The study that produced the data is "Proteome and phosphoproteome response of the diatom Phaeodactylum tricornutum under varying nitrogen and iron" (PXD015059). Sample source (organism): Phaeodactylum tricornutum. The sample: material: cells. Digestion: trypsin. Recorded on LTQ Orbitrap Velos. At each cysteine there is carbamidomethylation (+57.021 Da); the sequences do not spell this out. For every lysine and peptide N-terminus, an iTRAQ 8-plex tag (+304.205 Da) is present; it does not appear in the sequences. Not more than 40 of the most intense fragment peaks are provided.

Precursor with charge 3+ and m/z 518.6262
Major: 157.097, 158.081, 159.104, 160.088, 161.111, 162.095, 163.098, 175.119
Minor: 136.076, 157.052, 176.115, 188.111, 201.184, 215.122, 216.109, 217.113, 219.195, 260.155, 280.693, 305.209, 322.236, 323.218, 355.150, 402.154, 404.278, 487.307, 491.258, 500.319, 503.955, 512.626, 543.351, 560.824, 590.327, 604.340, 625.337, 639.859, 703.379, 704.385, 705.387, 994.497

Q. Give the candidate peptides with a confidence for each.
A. VRPGSYVGSATR
Reliability: 99%
Alternative assignments: none found

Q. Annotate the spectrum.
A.
175.12 → y1
491.26 → y5
590.33 → y6
994.50 → y10
404.28 → b1
280.69 → b2^2
560.82 → b8^2
604.34 → b9^2
639.86 → b10^2
543.35 → b2-NH3
512.63 → precursor-H2O^3
136.08 → Imm-Y